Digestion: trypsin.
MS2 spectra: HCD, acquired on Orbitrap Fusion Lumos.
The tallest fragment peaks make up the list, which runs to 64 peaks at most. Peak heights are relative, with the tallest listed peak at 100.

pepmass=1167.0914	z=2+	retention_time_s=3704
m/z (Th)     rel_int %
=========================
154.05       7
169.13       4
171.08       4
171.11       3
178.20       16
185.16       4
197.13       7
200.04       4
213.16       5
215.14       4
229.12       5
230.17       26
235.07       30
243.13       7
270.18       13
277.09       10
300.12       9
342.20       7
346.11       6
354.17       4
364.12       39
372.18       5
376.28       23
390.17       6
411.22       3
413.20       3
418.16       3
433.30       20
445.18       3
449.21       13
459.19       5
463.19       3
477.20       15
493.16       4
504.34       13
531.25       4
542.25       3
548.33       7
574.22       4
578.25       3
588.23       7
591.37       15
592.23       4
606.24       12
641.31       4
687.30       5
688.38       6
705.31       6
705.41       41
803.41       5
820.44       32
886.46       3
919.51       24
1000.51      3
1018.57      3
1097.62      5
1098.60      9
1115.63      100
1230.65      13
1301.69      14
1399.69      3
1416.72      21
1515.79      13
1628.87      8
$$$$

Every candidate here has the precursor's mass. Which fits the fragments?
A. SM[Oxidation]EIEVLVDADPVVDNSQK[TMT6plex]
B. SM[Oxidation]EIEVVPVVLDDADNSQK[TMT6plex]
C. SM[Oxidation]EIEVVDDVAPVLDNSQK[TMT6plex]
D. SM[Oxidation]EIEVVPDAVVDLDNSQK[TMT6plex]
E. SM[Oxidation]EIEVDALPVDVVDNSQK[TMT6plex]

Option A. For the b and y ions, the match counts are 18 for A, 12 for B, 11 for C, 11 for D and 13 for E.

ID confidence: 0.99
Assigned peaks:
* 376.28 = y1
* 504.34 = y2
* 591.37 = y3
* 705.41 = y4
* 820.44 = y5
* 919.51 = y6
* 1018.57 = y7
* 1115.63 = y8
* 1230.65 = y9
* 1301.69 = y10
* 1416.72 = y11
* 1515.79 = y12
* 1628.87 = y13
* 235.07 = b2
* 364.12 = b3
* 477.20 = b4
* 606.24 = b5
* 705.31 = b6
* 688.38 = y4-NH3
* 803.41 = y5-NH3
* 1097.62 = y8-H2O
* 1098.60 = y8-NH3
* 1399.69 = y11-NH3
* 171.08 = b2-CH4SO
* 300.12 = b3-CH4SO
* 346.11 = b3-H2O
* 413.20 = b4-CH4SO
* 459.19 = b4-H2O
* 542.25 = b5-CH4SO
* 588.23 = b5-H2O
* 641.31 = b6-CH4SO
* 687.30 = b6-H2O
* 449.21 = a4
* 578.25 = a5
* 169.13 = internal PV-CO
* 185.16 = internal VL-CO
* 197.13 = internal PV
* 213.16 = internal VL
* 215.14 = internal EI-CO
* 229.12 = internal EV
* 243.13 = internal EI
* 277.09 = internal M[Oxidation]E
* 342.20 = internal IEV
* 354.17 = internal EIE-H2O
* 372.18 = internal EIE
* 390.17 = internal M[Oxidation]EI
* 411.22 = internal DPVV
* 230.17 = whole tag